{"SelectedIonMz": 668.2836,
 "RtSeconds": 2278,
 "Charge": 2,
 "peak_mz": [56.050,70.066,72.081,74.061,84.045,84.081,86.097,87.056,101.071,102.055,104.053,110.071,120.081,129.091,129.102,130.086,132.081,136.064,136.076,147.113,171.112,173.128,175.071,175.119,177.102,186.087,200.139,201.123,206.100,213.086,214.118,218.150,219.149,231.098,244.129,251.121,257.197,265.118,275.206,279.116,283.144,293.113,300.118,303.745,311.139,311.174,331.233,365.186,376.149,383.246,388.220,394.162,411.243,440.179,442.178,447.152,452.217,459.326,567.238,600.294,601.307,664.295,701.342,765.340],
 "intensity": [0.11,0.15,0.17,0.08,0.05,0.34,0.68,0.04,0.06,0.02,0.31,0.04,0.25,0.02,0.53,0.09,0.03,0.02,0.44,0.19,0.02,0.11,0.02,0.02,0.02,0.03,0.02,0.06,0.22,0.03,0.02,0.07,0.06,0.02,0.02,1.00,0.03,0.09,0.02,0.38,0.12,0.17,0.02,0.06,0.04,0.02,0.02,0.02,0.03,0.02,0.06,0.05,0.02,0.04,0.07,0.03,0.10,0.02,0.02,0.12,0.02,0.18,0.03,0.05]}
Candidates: {"MFYETPDSM(ox)AK": 0.99}
Formula: C58H86N12O20S2 | Share of listed intensity explained: 73% | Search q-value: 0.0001 | Observed mass: 1334.553 Da | Residues whose order the peaks leave open: M1-F2
Interpreted peaks: 70.07 imm(P); 74.06 imm(T); 84.05 imm(E-H2O); 84.08 imm(K-NH3); 102.06 imm(E); 104.05 imm(M); 120.08 imm(F); 129.10 y1-H2O; 130.09 y1-NH3; 136.08 imm(Y); 147.11 y1; 200.14 y2-H2O; 201.12 y2-NH3; 213.09 int(PD); 218.15 y2; 231.10 int(ET); 251.12 a2; 265.12 int(YE-CO); 279.12 b2; 283.14 int(FY-CO); 293.11 int(YE); 300.12 int(PDS); 311.14 int(FY); 365.19 y3; 376.15 int(YET-H2O); 388.22 y4-CH4SO; 394.16 int(YET); 440.18 int(FYE); 442.18 b3; 447.15 int(PDSM(ox)); 452.22 y4; 567.24 y5; 600.29 y6-CH4SO; 664.30 y6; 701.34 y7-CH4SO; 765.34 y7

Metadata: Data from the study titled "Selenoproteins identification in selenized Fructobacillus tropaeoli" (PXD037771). The sample analysed here came from Fructobacillus tropaeoli. Sample conditions: strain: CRL 2034; material: cell-free extract; medium: MRSf; time: 24 h growth; extract: size-exclusion chromatography selenium peak fraction, trypsin digest. Protein cleavage by trypsin. For these measurements the instrument was Q Exactive HF and fragmentation was done by HCD.